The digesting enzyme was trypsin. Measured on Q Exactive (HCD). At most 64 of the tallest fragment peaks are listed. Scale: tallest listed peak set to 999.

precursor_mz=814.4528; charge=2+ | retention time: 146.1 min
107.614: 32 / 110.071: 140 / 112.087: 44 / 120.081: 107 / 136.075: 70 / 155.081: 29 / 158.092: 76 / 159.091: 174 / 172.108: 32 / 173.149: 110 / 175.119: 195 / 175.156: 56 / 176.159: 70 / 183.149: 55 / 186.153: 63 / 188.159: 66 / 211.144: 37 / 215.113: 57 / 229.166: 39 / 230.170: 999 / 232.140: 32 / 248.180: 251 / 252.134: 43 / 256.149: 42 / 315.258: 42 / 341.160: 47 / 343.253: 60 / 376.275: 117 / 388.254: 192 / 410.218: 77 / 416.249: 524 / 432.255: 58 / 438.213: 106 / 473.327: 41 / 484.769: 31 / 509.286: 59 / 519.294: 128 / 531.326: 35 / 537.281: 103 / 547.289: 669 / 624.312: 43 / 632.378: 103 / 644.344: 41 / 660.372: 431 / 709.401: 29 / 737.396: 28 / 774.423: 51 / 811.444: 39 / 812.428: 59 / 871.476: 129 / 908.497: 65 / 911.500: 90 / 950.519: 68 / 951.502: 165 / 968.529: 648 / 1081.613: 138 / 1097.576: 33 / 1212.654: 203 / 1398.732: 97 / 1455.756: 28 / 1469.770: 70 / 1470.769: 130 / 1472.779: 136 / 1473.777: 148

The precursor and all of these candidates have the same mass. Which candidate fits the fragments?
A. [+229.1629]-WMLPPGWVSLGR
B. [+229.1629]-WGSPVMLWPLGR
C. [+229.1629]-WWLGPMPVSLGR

Selected: A, [+229.1629]-WMLPPGWVSLGR. Series b and y, matched ions: 15 for A, 4 for B and 7 for C.

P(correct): 99%
Peak assignments: 112.09: imm R-NH3, 155.08: PG internal, 158.09: y1-NH3, 159.09: imm W, 175.12: y1, 183.15: LP-CO internal, 211.14: LP internal, 215.11: y2-NH3, 230.17: tag ion, 232.14: y2, 252.13: PPG internal, 341.16: PGW internal, 388.25: a1, 416.25: b1, 432.26: y4, 438.21: PPGW internal, 484.77: y9^2, 519.29: a2, 531.33: y5, 537.28: PPGWV internal, 547.29: b2, 624.31: PPGWVS internal, 632.38: a3, 660.37: b3, 774.42: y7, 871.48: y8, 911.50: b6, 950.52: y9-H2O, 951.50: y9-NH3, 968.53: y9, 1081.61: y10, 1097.58: b7, 1212.65: y11